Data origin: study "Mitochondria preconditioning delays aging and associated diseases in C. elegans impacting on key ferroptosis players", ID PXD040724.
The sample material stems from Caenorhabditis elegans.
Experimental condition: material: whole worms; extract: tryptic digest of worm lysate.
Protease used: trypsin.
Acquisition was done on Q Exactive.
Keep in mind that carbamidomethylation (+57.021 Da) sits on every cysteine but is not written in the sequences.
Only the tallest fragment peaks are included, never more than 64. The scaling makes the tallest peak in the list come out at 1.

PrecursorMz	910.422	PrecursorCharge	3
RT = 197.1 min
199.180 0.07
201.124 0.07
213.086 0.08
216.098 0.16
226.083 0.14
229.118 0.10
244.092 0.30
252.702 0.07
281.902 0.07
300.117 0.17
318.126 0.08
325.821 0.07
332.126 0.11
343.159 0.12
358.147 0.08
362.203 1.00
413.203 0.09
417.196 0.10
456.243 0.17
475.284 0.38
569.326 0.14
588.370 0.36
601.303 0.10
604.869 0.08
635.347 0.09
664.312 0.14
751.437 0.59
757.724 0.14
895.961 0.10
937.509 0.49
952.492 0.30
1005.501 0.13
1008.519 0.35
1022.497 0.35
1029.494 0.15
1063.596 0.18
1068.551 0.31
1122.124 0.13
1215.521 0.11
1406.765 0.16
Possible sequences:
1. LLNEVEMAEMEENEMWYLISQK [90%]
Modified residues: none
Share of listed intensity explained: 61%
Backbone bonds with an ion: 8 of 21
Order not fixed by the main ion series: L1-V5, E6-E9, M10-E14, S20-K22
Identified fragments:
m/z 199.180: a2
m/z 201.124: int. IS
m/z 216.098: int. SQ
m/z 226.083: int. NE-H2O
m/z 229.118: int. EV
m/z 244.092: int. NE
m/z 318.126: int. MW
m/z 332.126: int. EMA
m/z 343.159: int. NEV
m/z 362.203: y3
m/z 456.243: int. LNEV
m/z 475.284: y4
m/z 569.326: b5
m/z 588.370: y5
m/z 751.437: y6
m/z 937.509: y7
m/z 1029.494: b9
m/z 1068.551: y8